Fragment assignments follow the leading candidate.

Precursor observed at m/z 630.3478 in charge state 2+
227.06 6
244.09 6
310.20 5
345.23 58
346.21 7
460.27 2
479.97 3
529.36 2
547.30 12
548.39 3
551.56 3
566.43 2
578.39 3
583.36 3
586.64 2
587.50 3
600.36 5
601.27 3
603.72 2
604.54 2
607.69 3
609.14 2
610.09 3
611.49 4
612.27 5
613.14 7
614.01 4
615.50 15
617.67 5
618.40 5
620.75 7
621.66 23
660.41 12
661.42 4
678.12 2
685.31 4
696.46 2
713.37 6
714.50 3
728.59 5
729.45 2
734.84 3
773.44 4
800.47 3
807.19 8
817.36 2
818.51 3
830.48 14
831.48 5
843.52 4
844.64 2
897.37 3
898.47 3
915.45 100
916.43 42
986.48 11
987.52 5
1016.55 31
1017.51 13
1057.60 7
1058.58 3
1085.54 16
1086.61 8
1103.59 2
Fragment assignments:
- 345.23: y3
- 460.27: y4
- 547.30: y5
- 660.41: y6
- 773.44: y7
- 830.48: y8
- 1016.55: y9
- 244.09: b2
- 600.36: b5
- 713.37: b6
- 800.47: b7
- 915.45: b8
- 986.48: b9
- 1085.54: b10
- 529.36: y5-H2O
- 227.06: b2-NH3
- 583.36: b5-NH3
- 696.46: b6-NH3
- 897.37: b8-H2O
- 1057.60: a10
- 621.66: precursor-H2O^2
- 548.39: y5 isotope
- 661.42: y6 isotope
- 714.50: b6 isotope
- 831.48: y8 isotope
- 916.43: b8 isotope
- 987.52: b9 isotope
- 1017.51: y9 isotope
- 1086.61: b10 isotope
Proposed peptide: SRWGLISDAVR
Confidence in the match: 0.99
Calculated mass: 1258.6782 Da
Intensity explained: 74%
Cleavages seen: 9 of 10
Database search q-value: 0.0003
Order not fixed by the main ion series: S1-R2

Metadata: Digestion: trypsin. Instrument and fragmentation method: LTQ Orbitrap, CID. Fragment masses are of low resolution, good to about 0.5 m/z.